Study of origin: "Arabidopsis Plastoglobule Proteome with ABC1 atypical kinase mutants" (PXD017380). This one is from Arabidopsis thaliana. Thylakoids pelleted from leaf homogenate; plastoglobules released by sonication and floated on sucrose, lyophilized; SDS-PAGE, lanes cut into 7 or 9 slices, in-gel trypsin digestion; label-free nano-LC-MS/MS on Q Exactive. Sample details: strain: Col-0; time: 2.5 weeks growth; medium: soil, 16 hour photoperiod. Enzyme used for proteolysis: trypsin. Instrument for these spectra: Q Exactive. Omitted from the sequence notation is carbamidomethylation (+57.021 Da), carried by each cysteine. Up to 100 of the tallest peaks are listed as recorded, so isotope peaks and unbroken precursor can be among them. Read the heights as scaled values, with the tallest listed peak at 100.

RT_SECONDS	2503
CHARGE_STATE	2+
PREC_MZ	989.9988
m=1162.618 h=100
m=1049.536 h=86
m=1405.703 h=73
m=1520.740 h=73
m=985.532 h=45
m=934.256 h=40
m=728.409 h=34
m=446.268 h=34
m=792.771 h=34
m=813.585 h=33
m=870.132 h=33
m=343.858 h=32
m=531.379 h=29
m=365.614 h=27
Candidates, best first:
- LVVM(+15.99)DNELGSLM(+15.99)QALEGK (prob. 90%)
Chemical formula: C83H143N21O30S2 | Calculated mass: 1977.9751 Da | Matched intensity: 61%
Annotated peaks:
y4+	446.27
y10+	1049.54
y11+	1162.62
y13+	1405.70
y14+	1520.74
y10-CH4SO+	985.53